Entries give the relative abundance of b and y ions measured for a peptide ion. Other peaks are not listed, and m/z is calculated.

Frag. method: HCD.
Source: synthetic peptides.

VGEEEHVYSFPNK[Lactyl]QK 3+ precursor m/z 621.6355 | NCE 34
147.113 : 14 "y1"
157.097 : 12 "b2"
275.171 : 8 "y2"
286.140 : 3 "b3"
341.146 : 4 "b6^2"
343.695 : 20 "y5^2"
475.287 : 14 "y3"
515.727 : 2 "b9^2"
589.330 : 16 "y4"
660.341 : 11 "y10^2"
681.284 : 40 "b6"
686.383 : 100 "y5"
724.862 : 2 "y11^2"
780.352 : 12 "b7"
789.383 : 2 "y12^2"
833.452 : 14 "y6"
853.905 : 2 "y13^2"
882.415 : 30 "y14^2"
920.484 : 24 "y7"
943.416 : 5 "b8"
1030.448 : 10 "b9"
1083.547 : 47 "y8"
1177.516 : 2 "b10"
1182.615 : 17 "y9"
1319.674 : 4 "y10"

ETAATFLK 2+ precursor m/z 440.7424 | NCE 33
147.113 : 100 "y1"
231.098 : 10 "b2"
260.197 : 89 "y2"
407.265 : 53 "y3"
508.313 : 90 "y4"
579.350 : 96 "y5"
650.387 : 79 "y6"
751.435 : 9 "y7"

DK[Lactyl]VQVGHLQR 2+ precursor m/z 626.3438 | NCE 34
175.119 : 22 "y1"
303.178 : 12 "y2"
305.675 : 1 "y5^2"
316.150 : 100 "b2"
355.209 : 1 "y6^2"
415.219 : 37 "b3"
416.262 : 12 "y3"
419.238 : 3 "y7^2"
468.772 : 11 "y8^2"
543.277 : 9 "b4"
553.320 : 16 "y4"
568.830 : 4 "y9^2"
610.342 : 83 "y5"
642.346 : 3 "b5"
699.367 : 1 "b6"
709.410 : 57 "y6"
836.426 : 5 "b7"
837.469 : 96 "y7"
936.537 : 78 "y8"
949.510 : 3 "b8"
1077.569 : 2 "b9"

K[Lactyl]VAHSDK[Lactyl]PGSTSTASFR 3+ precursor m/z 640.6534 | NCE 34
175.119 : 11 "y1"
291.156 : 1 "y5^2"
300.192 : 6 "b2"
322.187 : 4 "y2"
355.677 : 4 "b6^2"
371.229 : 5 "b3"
409.219 : 15 "y3"
455.735 : 22 "b7^2"
480.257 : 24 "y4"
504.261 : 6 "b8^2"
505.749 : 21 "y10^2"
508.288 : 14 "b4"
532.772 : 7 "b9^2"
576.288 : 5 "b10^2"
581.304 : 37 "y5"
595.320 : 8 "b5"
605.807 : 1 "y11^2"
668.336 : 65 "y6"
710.347 : 41 "b6"
769.384 : 52 "y7"
775.366 : 1 "y14^2"
810.884 : 1 "y15^2"
856.416 : 39 "y8"
860.418 : 1 "y16^2"
910.463 : 100 "b7"
913.437 : 55 "y9"
1010.490 : 60 "y10"
1064.537 : 11 "b9"
1151.569 : 3 "b10"
1210.606 : 1 "y11"
1325.633 : 1 "y12"
1412.665 : 1 "y13"

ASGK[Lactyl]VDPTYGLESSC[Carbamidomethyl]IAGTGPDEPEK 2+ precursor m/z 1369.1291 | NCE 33
159.076 : 16 "b2"
276.155 : 13 "y2"
373.208 : 75 "y3"
416.214 : 100 "b4"
502.251 : 21 "y4"
515.282 : 20 "b5"
630.309 : 35 "b6"
714.330 : 34 "y6"
771.352 : 79 "y7"
828.410 : 8 "b8"
872.400 : 24 "y8"
929.421 : 56 "y9"
991.473 : 12 "b9"
1000.458 : 65 "y10"
1113.542 : 18 "y11"

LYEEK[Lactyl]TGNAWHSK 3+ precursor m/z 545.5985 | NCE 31
147.113 : 35 "y1"
234.145 : 48 "y2"
277.155 : 58 "b2"
279.145 : 9 "y4^2"
314.664 : 2 "y5^2"
368.182 : 4 "b5^2"
371.204 : 72 "y3"
371.685 : 4 "y6^2"
400.196 : 19 "y7^2"
406.197 : 13 "b3"
447.216 : 1 "b7^2"
450.720 : 14 "y8^2"
535.240 : 4 "b4"
550.778 : 33 "y9^2"
557.283 : 42 "y4"
615.299 : 20 "y10^2"
628.320 : 34 "y5"
679.820 : 32 "y11^2"
701.325 : 3 "b11^2"
735.356 : 5 "b5"
742.363 : 20 "y6"
761.352 : 32 "y12^2"
799.385 : 73 "y7"
836.404 : 1 "b6"
893.425 : 2 "b7"
900.432 : 100 "y8"
1007.468 : 1 "b8"
1078.505 : 1 "b9"
1100.548 : 30 "y9"
1229.591 : 11 "y10"
1358.634 : 2 "y11"

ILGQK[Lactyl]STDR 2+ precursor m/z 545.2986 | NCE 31
175.119 : 21 "y1"
227.175 : 25 "b2"
284.197 : 3 "b3"
290.146 : 2 "y2"
339.674 : 3 "y5^2"
350.205 : 1 "b6^2"
391.194 : 4 "y3"
403.704 : 4 "y6^2"
412.255 : 1 "b4"
432.215 : 5 "y7^2"
478.226 : 23 "y4"
488.757 : 14 "y8^2"
612.372 : 1 "b5"
678.342 : 23 "y5"
699.404 : 1 "b6"
806.400 : 9 "y6"
863.422 : 100 "y7"
976.506 : 19 "y8"

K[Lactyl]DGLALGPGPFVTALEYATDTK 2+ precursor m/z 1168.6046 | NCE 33
147.113 : 19 "y1"
248.160 : 30 "y2"
316.150 : 46 "b2"
363.187 : 10 "y3"
373.172 : 100 "b3"
464.235 : 29 "y4"
486.256 : 39 "b4"
535.272 : 22 "y5"
557.293 : 31 "b5"
670.377 : 14 "b6"
698.336 : 29 "y6"
727.398 : 10 "b7"
805.409 : 13 "y15^2"
827.378 : 28 "y7"
833.920 : 7 "y16^2"
940.462 : 27 "y8"
1011.499 : 36 "y9"
1112.547 : 61 "y10"
1211.615 : 30 "y11"
1455.737 : 24 "y13"
1512.758 : 17 "y14"
1609.811 : 67 "y15"
1666.832 : 79 "y16"
1779.916 : 15 "y17"
1850.953 : 9 "y18"

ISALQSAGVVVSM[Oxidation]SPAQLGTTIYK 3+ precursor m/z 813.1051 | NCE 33
147.113 : 38 "y1"
201.123 : 23 "b2"
272.160 : 30 "b3"
310.176 : 37 "y2"
313.181 : 10 "y5^2"
385.245 : 12 "b4"
423.260 : 9 "y3"
513.303 : 21 "b5"
524.308 : 12 "y4"
546.308 : 25 "y10^2"
589.824 : 12 "y11^2"
600.335 : 5 "b6"
625.356 : 10 "y5"
663.342 : 7 "y12^2"
671.372 : 5 "b7"
682.377 : 67 "y6"
728.394 : 22 "b8"
795.461 : 34 "y7"
827.462 : 32 "b9"
923.520 : 26 "y8"
926.531 : 24 "b10"
994.557 : 24 "y9"
1091.609 : 100 "y10"
1178.642 : 54 "y11"
1325.677 : 13 "y12"
1412.709 : 21 "y13"
1511.777 : 7 "y14"

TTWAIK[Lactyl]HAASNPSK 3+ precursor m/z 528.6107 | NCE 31
147.113 : 55 "y1"
203.103 : 73 "b2"
234.145 : 10 "y2"
331.198 : 51 "y3"
389.182 : 3 "b3"
406.206 : 31 "y8^2"
445.241 : 7 "y4"
455.743 : 2 "b7^2"
460.219 : 2 "b4"
506.265 : 28 "y9^2"
532.273 : 19 "y5"
562.807 : 38 "y10^2"
573.303 : 3 "b5"
598.325 : 100 "y11^2"
603.310 : 24 "y6"
674.347 : 43 "y7"
675.844 : 5 "b12^2"
691.365 : 95 "y12^2"
741.889 : 9 "y13^2"
811.406 : 54 "y8"
1011.522 : 28 "y9"
1052.552 : 3 "b9"
1124.606 : 17 "y10"
1195.643 : 1 "y11"

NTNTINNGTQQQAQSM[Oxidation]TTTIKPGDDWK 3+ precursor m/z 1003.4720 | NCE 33
147.113 : 9 "y1"
216.098 : 45 "b2"
330.141 : 5 "b3"
333.192 : 39 "y2"
431.188 : 21 "b4"
448.219 : 11 "y3"
544.273 : 3 "b5"
563.246 : 3 "y4"
620.267 : 3 "y5"
631.325 : 3 "y11^2"
658.315 : 2 "b6"
717.320 : 100 "y6"
748.359 : 3 "y13^2"
845.415 : 37 "y7"
847.906 : 3 "y15^2"
911.936 : 4 "y16^2"
958.499 : 8 "y8"
975.965 : 2 "y17^2"
1059.547 : 11 "y9"
1160.595 : 8 "y10"
1233.072 : 7 "y22^2"
1261.642 : 10 "y11"
1408.678 : 3 "y12"
1495.710 : 8 "y13"
1623.768 : 4 "y14"
1694.805 : 4 "y15"

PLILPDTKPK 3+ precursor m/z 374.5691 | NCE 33
147.113 : 16 "y1"
211.144 : 100 "b2"
237.158 : 3 "y4^2"
244.166 : 32 "y2"
324.228 : 27 "b3"
343.198 : 9 "y6^2"
372.261 : 4 "y3"
437.312 : 6 "b4"
473.308 : 7 "y4"
588.335 : 8 "y5"
685.388 : 12 "y6"